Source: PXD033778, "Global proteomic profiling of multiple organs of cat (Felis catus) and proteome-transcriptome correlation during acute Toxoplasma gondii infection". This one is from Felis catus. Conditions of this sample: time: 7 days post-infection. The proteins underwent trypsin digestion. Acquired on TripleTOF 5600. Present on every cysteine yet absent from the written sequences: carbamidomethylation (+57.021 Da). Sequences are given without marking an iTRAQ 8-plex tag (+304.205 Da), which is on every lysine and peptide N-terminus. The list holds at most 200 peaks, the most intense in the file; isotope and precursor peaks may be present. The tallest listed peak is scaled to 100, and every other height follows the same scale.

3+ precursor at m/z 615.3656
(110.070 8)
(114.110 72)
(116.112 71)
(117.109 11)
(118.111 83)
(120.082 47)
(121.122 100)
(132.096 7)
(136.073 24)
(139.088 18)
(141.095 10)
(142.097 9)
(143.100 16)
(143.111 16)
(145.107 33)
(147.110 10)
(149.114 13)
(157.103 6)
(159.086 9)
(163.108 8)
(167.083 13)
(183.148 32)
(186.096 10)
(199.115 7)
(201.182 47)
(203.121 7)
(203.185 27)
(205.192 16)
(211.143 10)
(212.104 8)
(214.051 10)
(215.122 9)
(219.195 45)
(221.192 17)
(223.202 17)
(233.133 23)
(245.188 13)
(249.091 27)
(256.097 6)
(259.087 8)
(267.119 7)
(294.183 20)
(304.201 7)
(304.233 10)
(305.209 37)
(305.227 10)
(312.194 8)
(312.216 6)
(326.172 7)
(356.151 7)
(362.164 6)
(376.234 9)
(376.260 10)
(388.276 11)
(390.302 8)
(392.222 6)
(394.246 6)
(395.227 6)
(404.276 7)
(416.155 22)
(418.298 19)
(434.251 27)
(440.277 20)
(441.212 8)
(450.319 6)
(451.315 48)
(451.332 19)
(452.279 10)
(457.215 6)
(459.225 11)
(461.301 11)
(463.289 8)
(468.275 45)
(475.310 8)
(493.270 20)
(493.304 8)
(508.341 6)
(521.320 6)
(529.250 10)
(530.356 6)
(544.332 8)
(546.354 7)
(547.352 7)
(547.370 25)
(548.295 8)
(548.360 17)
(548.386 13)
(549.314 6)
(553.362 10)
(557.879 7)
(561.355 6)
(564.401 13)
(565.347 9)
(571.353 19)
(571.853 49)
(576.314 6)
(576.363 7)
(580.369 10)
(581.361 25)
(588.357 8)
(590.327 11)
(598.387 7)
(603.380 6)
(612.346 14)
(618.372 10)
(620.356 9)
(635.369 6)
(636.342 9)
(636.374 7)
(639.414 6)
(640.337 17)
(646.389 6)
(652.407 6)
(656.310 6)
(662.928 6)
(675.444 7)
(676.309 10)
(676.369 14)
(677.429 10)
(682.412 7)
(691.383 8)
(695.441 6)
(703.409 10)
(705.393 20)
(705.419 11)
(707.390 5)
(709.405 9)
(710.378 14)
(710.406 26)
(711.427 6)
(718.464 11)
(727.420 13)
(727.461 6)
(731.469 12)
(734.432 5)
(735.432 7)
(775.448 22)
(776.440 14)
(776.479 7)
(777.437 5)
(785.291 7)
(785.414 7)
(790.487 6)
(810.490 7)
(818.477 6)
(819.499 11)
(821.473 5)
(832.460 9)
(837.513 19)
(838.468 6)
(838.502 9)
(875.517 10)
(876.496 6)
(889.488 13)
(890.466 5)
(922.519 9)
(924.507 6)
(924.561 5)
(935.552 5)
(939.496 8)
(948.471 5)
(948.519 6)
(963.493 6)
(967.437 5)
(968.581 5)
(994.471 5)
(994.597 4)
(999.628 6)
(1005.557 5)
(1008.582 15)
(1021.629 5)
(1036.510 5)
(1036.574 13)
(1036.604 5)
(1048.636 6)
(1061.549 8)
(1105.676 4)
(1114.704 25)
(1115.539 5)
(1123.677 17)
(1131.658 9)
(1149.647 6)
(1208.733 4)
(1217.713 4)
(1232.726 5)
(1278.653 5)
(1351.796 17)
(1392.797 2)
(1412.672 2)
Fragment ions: 451.315 y1 +K, 548.360 y2 +P, 695.441 y3 +F, 434.251 b1 +E, 676.369 b3 +IE, 775.448 b4 +V, 832.460 b5 +G, 889.488 b6 +G, 1036.574 b7 +F, 1149.647 b8 +L, 530.356 y2-H2O, 1392.797 y10-H2O, 305.209 intact tag, 114.110 tag reporter, 116.112 tag reporter, 117.109 tag reporter, 118.111 tag reporter, 121.122 tag reporter
Candidates: {"EIEVGGFLFPK": "highly likely, 90%"}
Error: +2.4 ppm | Explained intensity: 23% | Cleavages seen: 9 of 10 | Protein's organism: Felis catus | Measured neutral mass: 1843.075 Da | Residues whose order the peaks leave open: I2-E3